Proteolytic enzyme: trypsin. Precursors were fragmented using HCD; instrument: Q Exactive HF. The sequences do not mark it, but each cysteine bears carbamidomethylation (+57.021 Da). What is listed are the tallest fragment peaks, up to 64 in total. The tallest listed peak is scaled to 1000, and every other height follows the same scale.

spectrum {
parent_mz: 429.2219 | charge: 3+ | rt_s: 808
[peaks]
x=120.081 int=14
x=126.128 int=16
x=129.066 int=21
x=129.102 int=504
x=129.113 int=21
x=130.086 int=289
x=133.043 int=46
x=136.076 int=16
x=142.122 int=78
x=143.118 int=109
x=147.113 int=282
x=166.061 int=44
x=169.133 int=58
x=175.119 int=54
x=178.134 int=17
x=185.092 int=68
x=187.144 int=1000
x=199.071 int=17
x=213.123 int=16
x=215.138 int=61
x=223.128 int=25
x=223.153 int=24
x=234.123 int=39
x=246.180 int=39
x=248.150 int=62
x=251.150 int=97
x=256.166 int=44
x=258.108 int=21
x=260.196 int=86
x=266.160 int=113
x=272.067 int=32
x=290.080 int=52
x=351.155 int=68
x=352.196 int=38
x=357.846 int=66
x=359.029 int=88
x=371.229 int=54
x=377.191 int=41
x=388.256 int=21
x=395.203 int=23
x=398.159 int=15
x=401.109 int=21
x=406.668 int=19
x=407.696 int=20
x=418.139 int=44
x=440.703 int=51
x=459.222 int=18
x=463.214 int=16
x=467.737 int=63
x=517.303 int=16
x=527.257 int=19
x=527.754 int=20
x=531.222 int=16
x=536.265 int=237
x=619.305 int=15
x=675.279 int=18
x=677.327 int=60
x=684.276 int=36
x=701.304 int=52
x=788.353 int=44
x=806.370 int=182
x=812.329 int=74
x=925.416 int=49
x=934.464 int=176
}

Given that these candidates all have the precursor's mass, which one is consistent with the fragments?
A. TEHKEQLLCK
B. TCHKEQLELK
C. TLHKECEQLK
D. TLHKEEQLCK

TLHKECEQLK, candidate C.

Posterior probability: 0.99
Interpreted peaks: 129.102 y1-H2O, 130.086 y1-NH3, 133.043 imm(C(cam)), 147.113 y1, 187.144 a2, 215.138 b2, 223.153 internal LH-CO, 251.150 internal LH, 258.108 internal EQ, 260.196 y2, 266.160 internal HK, 272.067 internal EC-H2O, 290.080 internal EC, 352.196 b3, 357.846 y8+++, 371.229 y3-NH3, 377.191 internal HKE-H2O, 388.256 y3, 395.203 internal HKE, 418.139 internal CEQ, 440.703 b7-H2O++, 459.222 y7-NH3++, 467.737 y7++, 527.257 y8-H2O++, 527.754 y8-NH3++, 531.222 internal CEQL, 536.265 y8++, 677.327 y5, 788.353 y6-H2O, 806.370 y6, 934.464 y7